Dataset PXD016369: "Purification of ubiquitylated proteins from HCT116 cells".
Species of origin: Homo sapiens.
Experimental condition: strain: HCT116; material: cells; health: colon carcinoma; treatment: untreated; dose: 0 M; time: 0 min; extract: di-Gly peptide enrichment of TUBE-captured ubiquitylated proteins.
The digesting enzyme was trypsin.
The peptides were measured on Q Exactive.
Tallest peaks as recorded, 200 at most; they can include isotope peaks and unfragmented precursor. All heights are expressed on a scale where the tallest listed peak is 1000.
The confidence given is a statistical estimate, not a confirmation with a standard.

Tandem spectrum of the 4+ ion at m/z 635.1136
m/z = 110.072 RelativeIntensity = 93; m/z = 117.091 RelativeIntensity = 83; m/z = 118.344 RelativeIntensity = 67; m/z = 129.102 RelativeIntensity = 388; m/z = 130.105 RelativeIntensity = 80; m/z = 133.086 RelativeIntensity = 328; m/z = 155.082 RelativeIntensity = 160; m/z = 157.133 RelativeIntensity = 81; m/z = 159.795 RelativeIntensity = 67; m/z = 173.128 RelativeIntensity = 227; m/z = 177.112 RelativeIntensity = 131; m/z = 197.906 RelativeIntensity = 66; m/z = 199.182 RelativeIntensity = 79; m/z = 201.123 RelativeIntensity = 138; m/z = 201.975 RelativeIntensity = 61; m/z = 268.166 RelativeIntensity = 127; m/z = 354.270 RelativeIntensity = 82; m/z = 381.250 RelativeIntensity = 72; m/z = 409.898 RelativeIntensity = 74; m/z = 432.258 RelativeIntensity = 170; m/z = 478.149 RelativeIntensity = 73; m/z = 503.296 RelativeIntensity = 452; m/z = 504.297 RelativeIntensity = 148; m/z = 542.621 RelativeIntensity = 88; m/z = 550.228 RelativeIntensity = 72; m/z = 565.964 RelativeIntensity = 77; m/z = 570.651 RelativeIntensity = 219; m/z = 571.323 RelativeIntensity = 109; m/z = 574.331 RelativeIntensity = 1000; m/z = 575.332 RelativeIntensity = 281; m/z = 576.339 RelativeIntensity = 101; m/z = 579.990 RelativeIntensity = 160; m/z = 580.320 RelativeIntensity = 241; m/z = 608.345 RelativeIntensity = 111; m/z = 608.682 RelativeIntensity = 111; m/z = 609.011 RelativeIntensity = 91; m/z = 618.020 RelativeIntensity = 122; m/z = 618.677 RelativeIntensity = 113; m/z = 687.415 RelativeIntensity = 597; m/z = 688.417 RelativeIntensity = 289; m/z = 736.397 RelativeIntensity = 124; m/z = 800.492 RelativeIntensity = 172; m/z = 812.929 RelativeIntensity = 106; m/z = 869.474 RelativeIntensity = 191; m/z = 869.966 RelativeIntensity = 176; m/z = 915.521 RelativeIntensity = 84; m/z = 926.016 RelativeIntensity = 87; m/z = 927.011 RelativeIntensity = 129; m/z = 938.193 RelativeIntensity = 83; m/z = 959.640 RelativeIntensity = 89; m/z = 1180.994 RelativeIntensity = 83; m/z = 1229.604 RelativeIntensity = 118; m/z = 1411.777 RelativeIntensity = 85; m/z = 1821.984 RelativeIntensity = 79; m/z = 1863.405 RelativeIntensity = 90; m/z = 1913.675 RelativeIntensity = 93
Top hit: SLKSDMMSHLVKIPGIIIAASAVR
Confidence: 0.90
Calculated monoisotopic mass: 2536.4233 Da | Backbone bonds with an ion: 8 of 23 | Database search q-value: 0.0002 | Protein: DNA replication licensing factor MCM5 (MCM5, P33992) | Residues: 139-162 | Taxon: Homo sapiens
Interpreted peaks: y4 = 432.258 | y5 = 503.296 | y6 = 574.331 | y7 = 687.415 | y8 = 800.492 | b2 = 201.123 | b11 = 1229.604 | b15 2+ = 812.929 | b16 2+ = 869.474 | b16 3+ = 579.990 | b17 2+ = 926.016 | a2 = 173.128 | internal PG = 155.082 | internal IPG = 268.166 | internal IPGI = 381.250 | immonium H = 110.072 | y5 isotope = 504.297 | y6 isotope = 575.332 | y6 2nd isotope = 576.339 | b16 3+ isotope = 580.320 | y7 isotope = 688.417